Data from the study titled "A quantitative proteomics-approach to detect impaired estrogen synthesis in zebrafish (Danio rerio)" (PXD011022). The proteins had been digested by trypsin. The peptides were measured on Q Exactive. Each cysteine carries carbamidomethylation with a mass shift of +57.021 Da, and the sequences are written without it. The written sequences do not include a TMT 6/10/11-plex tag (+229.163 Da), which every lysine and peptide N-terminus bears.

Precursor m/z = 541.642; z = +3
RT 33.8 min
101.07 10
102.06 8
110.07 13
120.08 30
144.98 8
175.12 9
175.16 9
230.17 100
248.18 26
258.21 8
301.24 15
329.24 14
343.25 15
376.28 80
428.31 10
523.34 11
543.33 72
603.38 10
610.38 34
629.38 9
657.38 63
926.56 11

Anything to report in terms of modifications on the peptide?
None to report.

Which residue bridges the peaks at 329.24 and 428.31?
Spacing 99.07 -> valine (V), residue mass 99.07.

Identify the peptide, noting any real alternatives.
VVDNVQESFK, 0.99

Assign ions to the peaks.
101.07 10 [immonium Q]
102.06 8 [immonium E]
110.07 13 [unassigned]
120.08 30 [immonium F]
144.98 8 [unassigned]
175.12 9 [unassigned]
175.16 9 [unassigned]
230.17 100 [tag ion]
248.18 26 [unassigned]
258.21 8 [unassigned]
301.24 15 [a1]
329.24 14 [b1]
343.25 15 [unassigned]
376.28 80 [y1]
428.31 10 [b2]
523.34 11 [y2]
543.33 72 [b3]
603.38 10 [unassigned]
610.38 34 [y3]
629.38 9 [a4]
657.38 63 [b4]
926.56 11 [unassigned]